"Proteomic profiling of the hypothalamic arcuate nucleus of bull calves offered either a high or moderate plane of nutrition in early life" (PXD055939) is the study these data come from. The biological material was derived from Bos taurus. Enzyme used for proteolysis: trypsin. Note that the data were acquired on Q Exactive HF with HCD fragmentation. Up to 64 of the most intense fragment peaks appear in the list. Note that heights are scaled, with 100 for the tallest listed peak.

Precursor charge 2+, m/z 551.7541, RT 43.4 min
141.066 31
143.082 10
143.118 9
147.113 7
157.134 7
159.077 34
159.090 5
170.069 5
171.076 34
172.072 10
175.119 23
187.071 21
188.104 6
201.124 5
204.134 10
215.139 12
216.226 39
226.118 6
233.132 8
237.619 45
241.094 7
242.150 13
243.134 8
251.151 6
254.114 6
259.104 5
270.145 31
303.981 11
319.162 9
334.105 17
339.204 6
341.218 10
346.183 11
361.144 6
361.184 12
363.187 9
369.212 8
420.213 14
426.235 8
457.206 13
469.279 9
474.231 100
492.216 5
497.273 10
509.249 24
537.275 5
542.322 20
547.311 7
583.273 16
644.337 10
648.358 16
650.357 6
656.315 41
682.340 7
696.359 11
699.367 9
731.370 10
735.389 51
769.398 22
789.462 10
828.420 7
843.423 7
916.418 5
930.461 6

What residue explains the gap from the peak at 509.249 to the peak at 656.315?
Taking the difference yields 147.066, in agreement with phenylalanine (F), residue mass 147.068.

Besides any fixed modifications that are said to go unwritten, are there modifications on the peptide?
Yes, the peptide carries oxidation on M3.

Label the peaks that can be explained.
y1 175.12, y3 346.18, y4 509.25, y5 656.32, y6 769.40, b2 187.07, b3 334.11, y4-NH3 492.22, a2 159.08

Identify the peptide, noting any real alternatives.
GEM(ox)LFYGNR
Confidence in the match: 99%
Runners-up: none close

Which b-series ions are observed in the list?
b2 and b3.